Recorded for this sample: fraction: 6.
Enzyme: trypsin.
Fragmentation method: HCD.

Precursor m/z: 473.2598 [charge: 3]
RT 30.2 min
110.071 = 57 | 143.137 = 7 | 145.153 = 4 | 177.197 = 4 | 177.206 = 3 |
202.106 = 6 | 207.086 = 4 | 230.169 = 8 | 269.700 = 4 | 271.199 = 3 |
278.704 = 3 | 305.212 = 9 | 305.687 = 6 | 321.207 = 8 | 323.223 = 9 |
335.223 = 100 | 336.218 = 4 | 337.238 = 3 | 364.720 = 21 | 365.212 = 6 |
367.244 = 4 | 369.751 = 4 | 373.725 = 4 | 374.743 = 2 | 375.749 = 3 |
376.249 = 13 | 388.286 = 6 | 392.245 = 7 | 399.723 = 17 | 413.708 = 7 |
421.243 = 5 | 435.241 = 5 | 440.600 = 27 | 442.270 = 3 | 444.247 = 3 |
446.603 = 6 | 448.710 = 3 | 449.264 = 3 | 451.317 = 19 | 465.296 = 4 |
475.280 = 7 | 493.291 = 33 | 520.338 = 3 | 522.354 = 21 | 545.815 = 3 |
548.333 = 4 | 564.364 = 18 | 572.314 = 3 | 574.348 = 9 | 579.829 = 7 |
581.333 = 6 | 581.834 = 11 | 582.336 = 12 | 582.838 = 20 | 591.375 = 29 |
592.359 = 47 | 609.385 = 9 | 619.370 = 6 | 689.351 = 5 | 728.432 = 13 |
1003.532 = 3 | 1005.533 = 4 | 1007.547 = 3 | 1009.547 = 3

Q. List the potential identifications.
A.
1. (tmtpro)-STVHS(ph)AK(tmtpro): 99%

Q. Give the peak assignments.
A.
m/z 110.071: imm(H)
m/z 592.359: b3
m/z 493.291: b2
m/z 591.375: y3-H3PO4
m/z 440.600: p-H3PO4+++
m/z 522.354: y2
m/z 364.720: y4-H3PO4++
m/z 451.317: y1
m/z 564.364: a3
m/z 399.723: b5-H3PO4++
m/z 728.432: y4-H3PO4
m/z 305.212: tag ion
m/z 574.348: b3-H2O
m/z 475.280: b2-H2O
m/z 413.708: y4++
m/z 392.245: b1
m/z 365.212: b4++
m/z 435.241: b6-H3PO4++
m/z 689.351: y3
m/z 465.296: a2
m/z 448.710: b5++